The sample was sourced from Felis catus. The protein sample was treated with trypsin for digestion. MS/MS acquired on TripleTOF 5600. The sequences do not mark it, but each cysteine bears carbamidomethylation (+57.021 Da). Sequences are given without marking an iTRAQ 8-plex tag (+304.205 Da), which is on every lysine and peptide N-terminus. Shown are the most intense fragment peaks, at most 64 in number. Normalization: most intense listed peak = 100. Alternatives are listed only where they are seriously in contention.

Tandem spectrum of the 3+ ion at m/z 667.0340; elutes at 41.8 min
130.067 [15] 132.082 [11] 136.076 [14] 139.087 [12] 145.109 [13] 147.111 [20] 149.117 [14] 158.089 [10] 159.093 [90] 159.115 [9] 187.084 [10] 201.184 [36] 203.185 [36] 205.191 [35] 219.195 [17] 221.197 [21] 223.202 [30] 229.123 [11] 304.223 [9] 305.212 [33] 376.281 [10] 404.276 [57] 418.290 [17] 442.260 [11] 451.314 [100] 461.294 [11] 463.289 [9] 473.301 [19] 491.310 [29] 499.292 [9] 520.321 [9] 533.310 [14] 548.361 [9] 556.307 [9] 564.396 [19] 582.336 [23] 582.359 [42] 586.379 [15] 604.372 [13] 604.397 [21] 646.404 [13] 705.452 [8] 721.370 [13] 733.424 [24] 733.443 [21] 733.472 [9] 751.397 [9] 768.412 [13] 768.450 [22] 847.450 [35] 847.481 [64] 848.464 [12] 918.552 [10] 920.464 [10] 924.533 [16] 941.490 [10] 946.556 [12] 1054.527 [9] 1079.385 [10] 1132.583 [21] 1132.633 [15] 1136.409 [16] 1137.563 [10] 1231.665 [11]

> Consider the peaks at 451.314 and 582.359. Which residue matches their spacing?
A difference of 131.045 is observed; it matches methionine (M), residue mass 131.040.

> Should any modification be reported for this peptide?
No.

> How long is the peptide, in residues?
It has 12 residues.

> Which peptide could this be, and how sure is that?
VSLENVEGVWMK 99%

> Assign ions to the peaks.
159.093 imm. W
305.212 cleaved tag
376.281 a1
404.276 b1
451.314 y1
473.301 b2-H2O
491.310 b2
582.359 y2
586.379 b3-H2O
604.397 b3
733.443 b4
751.397 y3-NH3
768.450 y3
847.481 b5
918.552 a6
924.533 y5
946.556 b6
1132.633 b8
1231.665 b9

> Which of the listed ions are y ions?
y1, y2, y3 and y5.